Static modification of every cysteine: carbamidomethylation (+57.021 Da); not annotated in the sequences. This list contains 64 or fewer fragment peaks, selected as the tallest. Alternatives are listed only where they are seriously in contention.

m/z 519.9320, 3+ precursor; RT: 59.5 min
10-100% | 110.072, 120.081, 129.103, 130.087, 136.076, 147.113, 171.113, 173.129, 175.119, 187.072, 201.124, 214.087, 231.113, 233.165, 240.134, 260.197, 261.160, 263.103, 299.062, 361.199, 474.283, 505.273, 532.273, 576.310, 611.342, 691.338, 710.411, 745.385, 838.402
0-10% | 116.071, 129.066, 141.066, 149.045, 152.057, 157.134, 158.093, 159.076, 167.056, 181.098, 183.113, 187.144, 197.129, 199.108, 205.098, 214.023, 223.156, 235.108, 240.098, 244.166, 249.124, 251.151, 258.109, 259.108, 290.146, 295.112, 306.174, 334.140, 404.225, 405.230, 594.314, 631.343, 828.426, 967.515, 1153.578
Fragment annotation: 175.119 y1, 361.199 y2, 474.283 y3, 611.342 y4, 306.174 y4 2+, 710.411 y5, 967.515 y7, 1153.578 y9, 158.093 y1-NH3, 594.314 y4-NH3, 240.134 b2-H2O, 334.140 internal EFG, 110.072 H immonium, 120.081 F immonium
Proposed peptides: {"KEFGEEQVHIWR": "99%"}
Theoretical neutral mass: 1556.7736 Da | Precursor mass error: +0.4 ppm | Explained intensity: 30% | Backbone bonds with an ion: 7 of 11 | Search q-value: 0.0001 | Protein's organism: Staphylococcus aureus | Neutral mass: 1556.774 Da | Order not fixed by the main ion series: K1-F3, G4-E5, E6-Q7

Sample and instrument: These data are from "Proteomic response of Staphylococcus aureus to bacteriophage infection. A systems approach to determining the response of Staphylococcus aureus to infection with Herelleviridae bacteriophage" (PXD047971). organism=Staphylococcus aureus. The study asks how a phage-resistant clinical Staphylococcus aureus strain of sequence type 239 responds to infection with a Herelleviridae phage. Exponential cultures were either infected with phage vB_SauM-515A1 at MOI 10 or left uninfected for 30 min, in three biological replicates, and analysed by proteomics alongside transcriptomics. Protease: trypsin. Instrument = Q Exactive HF.